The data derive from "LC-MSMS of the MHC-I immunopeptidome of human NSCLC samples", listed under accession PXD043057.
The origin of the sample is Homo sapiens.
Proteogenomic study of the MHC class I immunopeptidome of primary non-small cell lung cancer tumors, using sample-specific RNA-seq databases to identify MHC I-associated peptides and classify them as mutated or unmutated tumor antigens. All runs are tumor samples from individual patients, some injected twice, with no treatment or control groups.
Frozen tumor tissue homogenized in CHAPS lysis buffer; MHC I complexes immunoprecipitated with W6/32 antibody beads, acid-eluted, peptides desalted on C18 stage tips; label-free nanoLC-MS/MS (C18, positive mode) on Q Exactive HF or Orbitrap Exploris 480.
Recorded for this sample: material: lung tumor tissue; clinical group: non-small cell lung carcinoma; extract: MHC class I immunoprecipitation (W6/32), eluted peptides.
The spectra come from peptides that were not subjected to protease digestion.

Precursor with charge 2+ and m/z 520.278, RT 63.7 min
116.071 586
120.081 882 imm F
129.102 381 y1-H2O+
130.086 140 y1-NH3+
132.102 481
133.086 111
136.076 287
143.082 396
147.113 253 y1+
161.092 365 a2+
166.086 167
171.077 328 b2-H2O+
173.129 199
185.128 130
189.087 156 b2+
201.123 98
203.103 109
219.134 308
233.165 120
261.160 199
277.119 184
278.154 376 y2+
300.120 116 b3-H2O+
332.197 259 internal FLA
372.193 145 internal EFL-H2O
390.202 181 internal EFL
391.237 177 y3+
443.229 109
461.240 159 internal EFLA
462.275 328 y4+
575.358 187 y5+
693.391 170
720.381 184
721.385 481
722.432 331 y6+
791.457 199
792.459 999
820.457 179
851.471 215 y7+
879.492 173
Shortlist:
1. STEFLALMK, confident
Theoretical neutral mass: 1038.5420 Da
Matched intensity: 46%
Bonds covered: 7 of 8
Species: Homo sapiens
Precursor neutral mass: 1038.541 Da
Order not shown by the fragments: S1-T2